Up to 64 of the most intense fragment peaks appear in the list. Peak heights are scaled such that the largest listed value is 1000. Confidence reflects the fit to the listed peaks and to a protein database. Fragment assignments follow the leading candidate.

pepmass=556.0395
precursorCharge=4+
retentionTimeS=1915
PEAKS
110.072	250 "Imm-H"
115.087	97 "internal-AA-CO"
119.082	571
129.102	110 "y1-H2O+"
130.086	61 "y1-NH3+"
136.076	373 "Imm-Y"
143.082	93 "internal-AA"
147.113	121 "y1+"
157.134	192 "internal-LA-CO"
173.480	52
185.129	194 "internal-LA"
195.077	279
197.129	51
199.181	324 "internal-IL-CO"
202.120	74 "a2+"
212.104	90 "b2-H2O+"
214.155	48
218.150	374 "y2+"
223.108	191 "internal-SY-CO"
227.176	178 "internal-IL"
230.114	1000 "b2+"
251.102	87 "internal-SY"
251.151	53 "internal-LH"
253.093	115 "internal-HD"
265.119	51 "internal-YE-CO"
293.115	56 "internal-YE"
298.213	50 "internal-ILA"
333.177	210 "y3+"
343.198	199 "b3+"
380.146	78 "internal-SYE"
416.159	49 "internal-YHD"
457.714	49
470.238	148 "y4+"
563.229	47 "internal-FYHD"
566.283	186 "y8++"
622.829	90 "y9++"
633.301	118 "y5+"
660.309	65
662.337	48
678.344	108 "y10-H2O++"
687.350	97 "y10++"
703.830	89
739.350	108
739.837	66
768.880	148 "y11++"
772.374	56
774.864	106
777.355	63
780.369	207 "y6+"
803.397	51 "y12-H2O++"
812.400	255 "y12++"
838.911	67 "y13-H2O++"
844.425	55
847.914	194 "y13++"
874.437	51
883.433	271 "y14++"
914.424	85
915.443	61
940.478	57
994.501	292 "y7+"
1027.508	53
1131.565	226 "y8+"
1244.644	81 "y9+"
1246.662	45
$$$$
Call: TQILAASYELHK(+86.04)FYHDAK - 90%
PTMs: hydroxyisobutyrylation on K12
Formula: C103H153N25O30
Calculated mass: 2220.1215 Da
Intensity explained: 78%
Bonds covered: 16 of 17
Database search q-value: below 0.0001
Species: Mus musculus
Observed mass: 2220.129 Da
Stretches of unproven order: T1-Q2

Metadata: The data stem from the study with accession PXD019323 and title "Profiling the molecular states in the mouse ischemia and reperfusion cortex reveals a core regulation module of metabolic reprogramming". Sample from Mus musculus. Digested with trypsin. The instrument in this experiment was Q Exactive Plus; ions were fragmented by HCD.